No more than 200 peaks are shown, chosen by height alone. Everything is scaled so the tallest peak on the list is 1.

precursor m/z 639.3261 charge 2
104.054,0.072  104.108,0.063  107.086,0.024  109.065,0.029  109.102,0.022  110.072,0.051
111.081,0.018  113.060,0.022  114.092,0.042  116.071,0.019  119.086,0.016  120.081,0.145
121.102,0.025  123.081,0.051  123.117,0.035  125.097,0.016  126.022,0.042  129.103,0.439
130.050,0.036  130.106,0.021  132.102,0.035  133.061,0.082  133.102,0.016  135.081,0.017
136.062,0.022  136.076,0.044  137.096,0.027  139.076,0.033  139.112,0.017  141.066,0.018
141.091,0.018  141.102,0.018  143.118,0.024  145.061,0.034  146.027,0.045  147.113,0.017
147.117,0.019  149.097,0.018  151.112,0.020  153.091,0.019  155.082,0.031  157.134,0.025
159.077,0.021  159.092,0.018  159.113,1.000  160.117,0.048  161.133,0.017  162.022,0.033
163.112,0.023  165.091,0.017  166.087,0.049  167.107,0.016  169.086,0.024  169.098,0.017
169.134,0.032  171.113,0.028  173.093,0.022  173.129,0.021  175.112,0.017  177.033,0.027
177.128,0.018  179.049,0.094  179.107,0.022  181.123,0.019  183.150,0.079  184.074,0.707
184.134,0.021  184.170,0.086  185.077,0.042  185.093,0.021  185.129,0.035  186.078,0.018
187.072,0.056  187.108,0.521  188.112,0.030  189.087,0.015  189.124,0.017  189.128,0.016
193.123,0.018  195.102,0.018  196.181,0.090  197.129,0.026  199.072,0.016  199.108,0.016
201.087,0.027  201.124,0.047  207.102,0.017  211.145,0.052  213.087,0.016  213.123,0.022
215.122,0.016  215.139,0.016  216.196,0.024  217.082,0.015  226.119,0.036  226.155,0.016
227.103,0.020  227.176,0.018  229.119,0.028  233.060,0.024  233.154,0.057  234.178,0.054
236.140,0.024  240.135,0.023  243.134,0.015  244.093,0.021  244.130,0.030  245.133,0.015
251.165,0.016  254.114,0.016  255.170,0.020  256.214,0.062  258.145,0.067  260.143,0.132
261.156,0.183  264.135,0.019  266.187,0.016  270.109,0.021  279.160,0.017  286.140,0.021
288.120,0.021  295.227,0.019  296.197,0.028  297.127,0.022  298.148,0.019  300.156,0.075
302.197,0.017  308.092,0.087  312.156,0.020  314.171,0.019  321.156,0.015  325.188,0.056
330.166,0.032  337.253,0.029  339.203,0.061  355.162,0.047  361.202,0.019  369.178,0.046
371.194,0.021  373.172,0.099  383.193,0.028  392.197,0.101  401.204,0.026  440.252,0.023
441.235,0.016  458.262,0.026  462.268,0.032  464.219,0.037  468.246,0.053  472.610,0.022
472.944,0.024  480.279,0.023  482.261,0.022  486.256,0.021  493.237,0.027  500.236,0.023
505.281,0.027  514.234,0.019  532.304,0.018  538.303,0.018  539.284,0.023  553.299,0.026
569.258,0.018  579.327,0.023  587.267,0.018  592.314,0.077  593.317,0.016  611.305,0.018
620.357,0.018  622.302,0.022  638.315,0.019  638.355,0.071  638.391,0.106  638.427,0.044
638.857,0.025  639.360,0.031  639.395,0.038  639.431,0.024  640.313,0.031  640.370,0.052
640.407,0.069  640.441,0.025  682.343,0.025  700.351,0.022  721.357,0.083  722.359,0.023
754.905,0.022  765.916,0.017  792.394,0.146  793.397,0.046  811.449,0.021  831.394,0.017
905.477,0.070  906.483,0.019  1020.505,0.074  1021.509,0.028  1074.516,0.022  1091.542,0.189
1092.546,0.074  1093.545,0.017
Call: SVADLAESIMKN [99%]
Chemical formula: C53H92N14O20S | Error: +3.4 ppm | Bond coverage: 10 of 11 | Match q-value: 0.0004 | Taxon: Mus musculus | Precursor neutral mass: 1276.638 Da
Peak identities: 159.113 a2, 187.108 b2, 1091.542 y10, 261.156 y2, 792.394 y7, 260.143 internal MK, 392.197 y3, 373.172 b4, 721.357 y6, 133.061 y1, 592.314 y5, 300.156 internal ADL, 1020.505 y9, 1092.546 y10 M+1, 104.054 immonium M, 905.477 y8, 258.145 b3, 187.072 internal AD, 468.246 b5-H2O, 160.117 a2 M+1, 201.124 internal SI, 355.162 b4-H2O, 793.397 y7 M+1, 185.129 internal LA, 330.166 internal ESI, 188.112 b2 M+1, 244.130 y2-NH3, 1021.509 y9 M+1, 229.119 internal DL, 171.113 internal VA, 201.087 internal AE, 505.281 y4, 458.262 a5, 401.204 internal LAES, 157.134 internal LA-CO, 143.118 internal VA-CO, 539.284 b6-H2O, 722.359 y6 M+1, 240.135 b3-H2O, 1074.516 y10-NH3, 173.093 internal AE-CO, 486.256 b5, 173.129 internal SI-CO, 270.109 internal AES-H2O, 286.140 internal VAD, 288.120 internal AES, 159.077 internal AD-CO, 371.194 internal ADLA, 312.156 internal ESI-H2O, 314.171 internal LAE, 906.483 y8 M+1, 1093.545 y10 M+2, 169.098 b2-H2O, 593.317 y5 M+1, 199.072 internal ES-H2O, 189.087 internal ES-CO, 245.133 internal IM, 217.082 internal ES

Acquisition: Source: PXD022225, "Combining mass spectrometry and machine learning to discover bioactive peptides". Source organism: Mus musculus. Note that the peptides were measured with no protease digestion. Peptide fragmentation: HCD.